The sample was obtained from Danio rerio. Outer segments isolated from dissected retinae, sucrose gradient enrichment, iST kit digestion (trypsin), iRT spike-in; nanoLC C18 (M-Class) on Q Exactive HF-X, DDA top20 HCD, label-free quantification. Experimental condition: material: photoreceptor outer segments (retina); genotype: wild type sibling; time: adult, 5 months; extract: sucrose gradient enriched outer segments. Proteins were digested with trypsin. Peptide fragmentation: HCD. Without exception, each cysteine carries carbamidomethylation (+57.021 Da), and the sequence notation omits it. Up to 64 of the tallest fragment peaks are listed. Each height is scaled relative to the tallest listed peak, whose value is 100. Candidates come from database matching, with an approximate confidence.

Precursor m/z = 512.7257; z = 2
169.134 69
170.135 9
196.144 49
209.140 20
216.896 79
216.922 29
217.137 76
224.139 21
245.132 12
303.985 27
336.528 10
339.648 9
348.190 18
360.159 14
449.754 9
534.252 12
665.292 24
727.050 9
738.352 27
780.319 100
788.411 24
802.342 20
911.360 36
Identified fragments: y3 +SNK = 348.19; y5 +AD = 534.25; y6 +M = 665.29; y7 +D = 780.32; y8 +M = 911.36; b2 +IM = 245.13; b3 +D = 360.16; a2 = 217.14
Suggested sequence: IMDMADSNK (confidence 99%)
Molecular formula: C40H69N11O16S2
Precursor error: +0.3 ppm
Protein: Synaptosomal-associated protein 25-B (snap25b, Q6PC54)
Position in protein: 178-186
Taxon: Danio rerio
Observed mass: 1023.437 Da
Order taken from the database: A5-D6, S7-K9